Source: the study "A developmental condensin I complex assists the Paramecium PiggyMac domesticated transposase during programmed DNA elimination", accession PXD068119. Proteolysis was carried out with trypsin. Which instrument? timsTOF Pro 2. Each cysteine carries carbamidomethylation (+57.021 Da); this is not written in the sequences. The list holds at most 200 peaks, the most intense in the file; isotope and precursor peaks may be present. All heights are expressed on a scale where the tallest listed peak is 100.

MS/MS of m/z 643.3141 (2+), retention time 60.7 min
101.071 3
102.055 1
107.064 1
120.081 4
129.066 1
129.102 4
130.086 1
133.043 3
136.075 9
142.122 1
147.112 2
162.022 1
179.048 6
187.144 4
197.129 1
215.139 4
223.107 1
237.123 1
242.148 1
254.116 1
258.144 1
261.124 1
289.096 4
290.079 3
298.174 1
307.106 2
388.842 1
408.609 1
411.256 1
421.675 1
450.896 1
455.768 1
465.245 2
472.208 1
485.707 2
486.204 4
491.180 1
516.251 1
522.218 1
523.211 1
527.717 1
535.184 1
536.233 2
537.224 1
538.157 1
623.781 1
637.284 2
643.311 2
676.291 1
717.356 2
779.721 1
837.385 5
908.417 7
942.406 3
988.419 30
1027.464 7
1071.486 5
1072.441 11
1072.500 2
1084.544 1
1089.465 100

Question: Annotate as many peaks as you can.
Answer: 147.112 -> y1, 465.245 -> y4, 837.385 -> y7, 908.417 -> y8, 1071.486 -> y9, 215.139 -> b2, 129.102 -> y1-H2O, 130.086 -> y1-NH3, 197.129 -> b2-H2O, 187.144 -> a2, 643.311 -> p^2, 120.081 -> imm. F, 136.075 -> imm. Y

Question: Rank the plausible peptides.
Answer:
- ITYADAWNGFK, probability 0.99

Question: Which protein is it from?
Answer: Alanine--tRNA ligase (GSPATT00032882001, A0BWW3), residues 295 to 305 (not unique: other genes encoding it, 2).

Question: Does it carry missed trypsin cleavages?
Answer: No site was missed.

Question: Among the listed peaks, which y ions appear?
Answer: y1, y4, y7, y8 and y9.